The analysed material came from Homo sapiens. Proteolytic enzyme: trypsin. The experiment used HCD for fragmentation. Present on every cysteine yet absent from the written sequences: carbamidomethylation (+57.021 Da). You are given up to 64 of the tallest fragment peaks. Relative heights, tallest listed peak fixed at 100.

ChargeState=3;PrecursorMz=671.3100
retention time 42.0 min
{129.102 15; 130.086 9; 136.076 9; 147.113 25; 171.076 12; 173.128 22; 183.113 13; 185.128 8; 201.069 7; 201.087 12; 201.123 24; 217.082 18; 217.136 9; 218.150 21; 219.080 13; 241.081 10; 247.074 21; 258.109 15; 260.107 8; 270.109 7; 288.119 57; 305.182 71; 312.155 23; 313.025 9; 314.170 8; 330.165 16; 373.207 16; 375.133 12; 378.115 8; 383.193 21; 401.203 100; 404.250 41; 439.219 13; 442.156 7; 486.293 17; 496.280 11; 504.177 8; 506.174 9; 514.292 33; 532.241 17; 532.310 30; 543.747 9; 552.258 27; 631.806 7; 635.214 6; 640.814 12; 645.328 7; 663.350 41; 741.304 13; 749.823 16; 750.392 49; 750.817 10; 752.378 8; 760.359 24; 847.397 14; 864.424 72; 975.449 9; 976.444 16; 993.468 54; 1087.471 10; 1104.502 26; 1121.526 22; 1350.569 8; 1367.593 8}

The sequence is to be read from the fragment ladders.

Precursor at m/z 671.3100 and 3+, hence neutral mass 2010.908 Da.

The y ions, taken from the C-terminus, build up from water plus a proton (19.018):
y1 147.113: +128.095 = K
y2 218.150: +71.037 = A
y3 305.182: +87.032 = S
y4 404.250: +99.068 = V
y5 532.310: +128.060 = Q
y6 663.350: +131.040 = M
y8 864.424: +201.074 = a gap consistent with N + S
y9 993.468: +129.044 = E
y10 1121.526: +128.058 = Q
y12 1367.593: +246.067 = a gap consistent with D + M
Subtracting the last y ion from MH+: 644.32 = a gap, not read here

b-ion ladder, read starting at the N-terminus, from a single proton (1.007):
b2 201.123: +200.116 = a gap consistent with L/I + S, or T + V
b3 330.165: +129.042 = E
b4 401.203: +71.038 = A
b5 514.292: +113.089 = L/I
b6 645.328: +131.036 = M
b7 760.359: +115.031 = maybe D

Between the cleavages of b 760.359 and y 1121.526, by the precursor mass: 131.04 = M

Partial sequence: <gap 200.116>EALM<gap 115.031>MQE<gap 201.074>MQVSAK. L is written for L/I.

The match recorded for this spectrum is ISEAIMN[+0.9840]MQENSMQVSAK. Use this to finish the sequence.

Gap 200.116 -> IS (200.116)
Gap 115.031 -> N[+0.9840] (115.027)
Gap 201.074 -> NS (201.075)
Whole peptide: calculated 2010.906 Da, measured 2010.908.

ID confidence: very strong, 99%
Interpreted peaks:
147.113,y1
218.150,y2
305.182,y3
404.250,y4
532.310,y5
663.350,y6
864.424,y8
993.468,y9
1121.526,y10
1367.593,y12
749.823,y13++
201.123,b2
330.165,b3
401.203,b4
514.292,b5
645.328,b6
760.359,b7
129.102,y1-H2O
130.086,y1-NH3
847.397,y8-NH3
975.449,y9-H2O
976.444,y9-NH3
1104.502,y10-NH3
552.258,y10-H2O++
1350.569,y12-NH3
741.304,y13-NH3++
183.113,b2-H2O
312.155,b3-H2O
383.193,b4-H2O
496.280,b5-H2O
173.128,a2
373.207,a4
486.293,a5
185.128,AI internal
201.069,SM-H2O internal
201.087,EA internal
217.082,SE internal
219.080,SM internal
247.074,MN[+0.9840] internal
258.109,QE internal
260.107,MQ internal
270.109,SEA-H2O internal
288.119,SEA internal
314.170,EAI internal
375.133,N[+0.9840]MQ internal
378.115,MN[+0.9840]M internal
504.177,N[+0.9840]MQE internal
506.174,MN[+0.9840]MQ internal